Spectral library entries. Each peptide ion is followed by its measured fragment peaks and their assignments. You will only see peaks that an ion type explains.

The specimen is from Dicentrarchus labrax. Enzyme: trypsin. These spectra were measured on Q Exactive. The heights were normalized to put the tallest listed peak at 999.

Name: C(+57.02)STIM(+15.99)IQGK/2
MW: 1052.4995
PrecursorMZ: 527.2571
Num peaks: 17
74.06 292 imm(T)
84.08 395 imm(K-NH3)
86.10 999 imm(L/I)
129.10 584 y1-H2O
130.09 192 y1-NH3
133.04 574 a1
147.11 410 y1
204.13 563 y2
220.08 574 a2
230.06 204 b2-H2O
248.07 340 b2
315.17 224 y3-NH3
331.11 354 b3-H2O
349.12 196 b3
362.18 253 int TIM(+15.99)
445.28 269 y4
592.31 300 y5
Confidence in the match: firm, 99%

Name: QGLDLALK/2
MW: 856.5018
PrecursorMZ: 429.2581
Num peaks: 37
84.05 129 imm(Q-NH3)
84.08 187 imm(K-NH3)
86.10 999 imm(L/I)
101.07 82 a1
129.10 251 y1-H2O
130.09 234 y1-NH3
143.12 53 int GL-CO
147.11 433 y1
157.13 36 int LA-CO
158.09 15 a2
168.08 62 b2-H2O
169.06 63 b2-NH3
171.11 16 int GL
185.13 40 int LA
186.09 19 b2
201.12 59 int LD-CO
229.12 68 int LD
242.19 34 y2-H2O
260.20 209 y2
281.16 35 b3-H2O
282.14 92 b3-NH3
286.14 15 int GLD
300.16 99 int DLA
331.23 192 y3
396.19 132 b4-H2O
397.17 151 b4-NH3
413.24 27 int LDLA
420.25 202 precursor-H2O++
444.32 171 y4
509.27 104 b5-H2O
510.25 24 b5-NH3
541.33 22 y5-H2O
559.34 182 y5
580.31 167 b6-H2O
672.43 35 y6
693.39 27 b7-H2O
729.45 21 y7
Confidence in the match: firm, 99%